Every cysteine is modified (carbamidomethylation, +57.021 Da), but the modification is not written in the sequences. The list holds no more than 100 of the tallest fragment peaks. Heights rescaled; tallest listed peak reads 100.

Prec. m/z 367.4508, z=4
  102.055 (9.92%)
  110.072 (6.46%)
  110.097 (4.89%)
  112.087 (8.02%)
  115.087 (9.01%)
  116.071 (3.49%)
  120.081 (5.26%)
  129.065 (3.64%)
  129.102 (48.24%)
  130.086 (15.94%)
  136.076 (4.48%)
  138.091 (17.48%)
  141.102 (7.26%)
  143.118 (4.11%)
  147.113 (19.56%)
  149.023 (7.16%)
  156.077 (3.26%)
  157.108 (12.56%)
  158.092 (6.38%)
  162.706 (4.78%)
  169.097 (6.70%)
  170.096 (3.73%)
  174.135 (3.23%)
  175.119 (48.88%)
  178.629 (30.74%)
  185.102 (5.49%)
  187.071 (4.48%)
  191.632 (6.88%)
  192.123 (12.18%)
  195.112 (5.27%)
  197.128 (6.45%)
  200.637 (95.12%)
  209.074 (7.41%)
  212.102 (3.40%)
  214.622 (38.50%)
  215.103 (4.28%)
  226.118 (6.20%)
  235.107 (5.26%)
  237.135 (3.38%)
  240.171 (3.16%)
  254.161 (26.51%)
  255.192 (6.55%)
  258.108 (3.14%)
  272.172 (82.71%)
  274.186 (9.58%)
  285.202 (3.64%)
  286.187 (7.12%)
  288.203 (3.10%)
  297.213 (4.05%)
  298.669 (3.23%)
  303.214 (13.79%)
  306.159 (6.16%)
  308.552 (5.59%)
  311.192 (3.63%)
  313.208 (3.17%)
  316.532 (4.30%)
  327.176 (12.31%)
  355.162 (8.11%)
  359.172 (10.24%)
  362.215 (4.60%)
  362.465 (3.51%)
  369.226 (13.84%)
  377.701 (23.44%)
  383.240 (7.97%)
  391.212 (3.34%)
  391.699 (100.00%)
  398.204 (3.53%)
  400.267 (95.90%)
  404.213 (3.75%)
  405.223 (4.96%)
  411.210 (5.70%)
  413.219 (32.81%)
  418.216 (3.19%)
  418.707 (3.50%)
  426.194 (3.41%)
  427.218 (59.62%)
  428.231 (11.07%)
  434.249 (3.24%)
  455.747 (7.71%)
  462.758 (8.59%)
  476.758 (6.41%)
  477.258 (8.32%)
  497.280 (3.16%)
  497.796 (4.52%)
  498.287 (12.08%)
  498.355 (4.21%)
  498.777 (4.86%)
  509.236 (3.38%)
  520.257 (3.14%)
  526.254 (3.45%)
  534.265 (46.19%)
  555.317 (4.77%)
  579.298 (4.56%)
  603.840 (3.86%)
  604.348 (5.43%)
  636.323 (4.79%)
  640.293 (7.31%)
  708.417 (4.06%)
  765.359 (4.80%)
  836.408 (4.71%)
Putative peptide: RRDPAGEAVDPRK
Confidence: very high
Mods: none
Theoretical neutral mass: 1465.7750 Da
Precursor mass error: -0.6 ppm
Explained intensity: 57%
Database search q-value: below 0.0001
Source protein: Zinc finger CCHC domain-containing protein 3 (ZCCHC3, Q9NUD5)
Residues: 101-113
Observed mass: 1465.774 Da
Labelled peaks:
immonium E 102.055
immonium R-NH3 112.087
AG internal 129.065
y1-H2O+ 129.102
y1-NH3+ 130.086
PA-CO internal 141.102
y1+ 147.113
b2++ 157.108
PA internal 169.097
GE internal 187.071
y3-NH3++ 192.123
y3++ 200.637
b3++ 214.622
VD internal 215.103
PAG internal 226.118
PR internal 254.161
AGE internal 258.108
y2-H2O+ 285.202
y2-NH3+ 286.187
b5++ 298.669
y2+ 303.214
b2+ 313.208
b6++ 327.176
PAGE internal 355.162
y3-NH3+ 383.240
b7++ 391.699
y3+ 400.267
b3-NH3+ 411.210
b8-H2O++ 418.216
b8-NH3++ 418.707
b8++ 427.218
y4-H2O+ 497.280
b10++ 534.265
b5-NH3+ 579.298
b6-NH3+ 636.323
b7-NH3+ 765.359
b8-NH3+ 836.408

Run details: Taxon: Homo sapiens. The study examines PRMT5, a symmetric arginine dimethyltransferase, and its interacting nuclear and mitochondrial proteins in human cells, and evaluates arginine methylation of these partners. Protease: trypsin. The peptide ions were fragmented by HCD; the mass spectrometer was Orbitrap Exploris 240.